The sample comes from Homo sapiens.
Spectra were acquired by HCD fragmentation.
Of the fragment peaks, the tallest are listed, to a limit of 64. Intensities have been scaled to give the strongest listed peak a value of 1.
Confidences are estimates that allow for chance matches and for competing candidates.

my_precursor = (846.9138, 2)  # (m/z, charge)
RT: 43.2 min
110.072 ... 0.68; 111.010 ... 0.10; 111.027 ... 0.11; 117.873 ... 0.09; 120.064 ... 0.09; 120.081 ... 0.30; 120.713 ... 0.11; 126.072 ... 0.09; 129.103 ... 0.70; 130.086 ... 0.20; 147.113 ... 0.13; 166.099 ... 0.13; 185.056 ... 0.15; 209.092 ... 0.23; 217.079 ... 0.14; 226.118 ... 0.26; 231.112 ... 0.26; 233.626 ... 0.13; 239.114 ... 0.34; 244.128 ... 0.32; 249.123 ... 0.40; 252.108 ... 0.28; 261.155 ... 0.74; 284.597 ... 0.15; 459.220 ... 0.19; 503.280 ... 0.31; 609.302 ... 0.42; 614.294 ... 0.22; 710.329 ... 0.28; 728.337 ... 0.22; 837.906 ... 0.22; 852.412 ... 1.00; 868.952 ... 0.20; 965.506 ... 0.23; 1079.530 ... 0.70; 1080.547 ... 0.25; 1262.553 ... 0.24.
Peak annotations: 147.113 [y1]; 261.155 [y2]; 503.280 [y4]; 852.412 [y7]; 965.506 [y8]; 1079.530 [y9]; 614.294 [b5]; 728.337 [b6]; 129.103 [y1-H2O]; 130.086 [y1-NH3]; 244.128 [y2-NH3]; 459.220 [b4-H2O]; 710.329 [b6-H2O]; 249.123 [a2]; 837.906 [precursor-H2O(2+)]; 239.114 [internal-TH]; 252.108 [internal-HN]; 110.072 [imm. H]; 120.081 [imm. F]
Proposed peptides:
#1 EFVTHNLSFDEINK, probability 90%
Molecular formula: C76H113N19O25
Error: -1.4 ppm
Protein match: Alcohol dehydrogenase class-3 (ADH5, P11766)
Residues: 344-357
Residues whose order the peaks leave open: E1-H5, S8-D10, E11-I12